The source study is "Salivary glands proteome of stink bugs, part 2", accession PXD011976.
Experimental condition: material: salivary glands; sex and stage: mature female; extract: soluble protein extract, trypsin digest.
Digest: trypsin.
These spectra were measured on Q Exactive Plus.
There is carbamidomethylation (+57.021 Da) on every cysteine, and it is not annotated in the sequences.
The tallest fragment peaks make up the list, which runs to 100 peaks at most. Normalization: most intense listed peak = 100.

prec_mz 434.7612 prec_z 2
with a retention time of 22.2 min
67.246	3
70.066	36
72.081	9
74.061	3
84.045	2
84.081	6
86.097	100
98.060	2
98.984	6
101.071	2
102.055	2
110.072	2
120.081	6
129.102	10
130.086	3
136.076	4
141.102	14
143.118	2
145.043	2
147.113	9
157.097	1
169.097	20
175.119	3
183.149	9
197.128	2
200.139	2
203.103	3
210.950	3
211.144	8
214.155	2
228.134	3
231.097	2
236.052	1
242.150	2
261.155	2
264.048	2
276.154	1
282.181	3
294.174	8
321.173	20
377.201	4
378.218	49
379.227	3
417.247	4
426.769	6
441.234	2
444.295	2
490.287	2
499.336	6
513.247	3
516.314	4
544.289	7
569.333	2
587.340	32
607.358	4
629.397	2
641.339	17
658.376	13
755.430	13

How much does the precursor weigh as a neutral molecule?
It comes to 867.508 Da, via (m/z − 1.00728) × 2.

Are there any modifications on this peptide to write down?
None to report.

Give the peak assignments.
70.066: Imm-P
74.061: Imm-T
84.045: Imm-E-H2O
84.081: Imm-K-NH3
86.097: Imm-L/I
102.055: Imm-E
129.102: y1-H2O
130.086: y1-NH3
141.102: PA-CO internal
147.113: y1
169.097: PA internal
183.149: a2
203.103: TE-CO internal
211.144: b2
231.097: TE internal
276.154: y2
282.181: b3
294.174: y5^2+
377.201: y3
378.218: y7^2+
441.234: PLTE internal
490.287: y4
569.333: y5-H2O
587.340: y5
658.376: y6
755.430: y7

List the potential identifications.
LPAPLTEK
Probability: 0.99

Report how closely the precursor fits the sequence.
m/z (calc) = 434.7606; error = +1.5 ppm.